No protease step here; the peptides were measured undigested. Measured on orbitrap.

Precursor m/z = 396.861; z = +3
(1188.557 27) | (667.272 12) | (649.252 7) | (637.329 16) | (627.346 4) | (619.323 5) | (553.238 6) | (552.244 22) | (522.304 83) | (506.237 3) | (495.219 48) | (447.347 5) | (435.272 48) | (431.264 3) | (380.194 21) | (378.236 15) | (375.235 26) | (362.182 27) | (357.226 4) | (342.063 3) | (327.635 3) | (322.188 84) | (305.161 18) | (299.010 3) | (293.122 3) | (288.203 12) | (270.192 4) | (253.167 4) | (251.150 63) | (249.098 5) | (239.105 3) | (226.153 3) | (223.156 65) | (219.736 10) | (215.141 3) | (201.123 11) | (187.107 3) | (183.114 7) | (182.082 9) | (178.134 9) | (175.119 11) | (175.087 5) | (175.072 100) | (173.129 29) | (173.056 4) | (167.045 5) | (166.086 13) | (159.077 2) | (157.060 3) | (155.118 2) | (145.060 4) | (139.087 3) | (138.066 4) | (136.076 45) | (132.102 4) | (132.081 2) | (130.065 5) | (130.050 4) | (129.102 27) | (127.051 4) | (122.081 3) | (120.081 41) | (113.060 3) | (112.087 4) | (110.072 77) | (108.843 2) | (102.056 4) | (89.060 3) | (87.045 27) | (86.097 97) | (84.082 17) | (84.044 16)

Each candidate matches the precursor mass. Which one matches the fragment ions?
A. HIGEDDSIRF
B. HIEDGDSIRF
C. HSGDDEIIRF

B

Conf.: almost certain, 99%
Annotation:
84.044 Imm-E-18
86.097 Imm-L/I
102.056 Imm-E
110.072 Imm-H
112.087 Imm-R-17
120.081 Imm-F
145.060 int. DG-28
166.086 y1
173.056 int. DG
173.129 int. SI-28
183.114 int. SI-18
201.123 int. SI
223.156 a2
251.150 b2
270.192 int. IR
305.161 y2-17
322.188 y2
357.226 int. SIR
362.182 b3-18
380.194 b3
435.272 y3
495.219 b4
522.304 y4
552.244 b5
619.323 y5-18
637.329 y5
649.252 b6-18
667.272 b6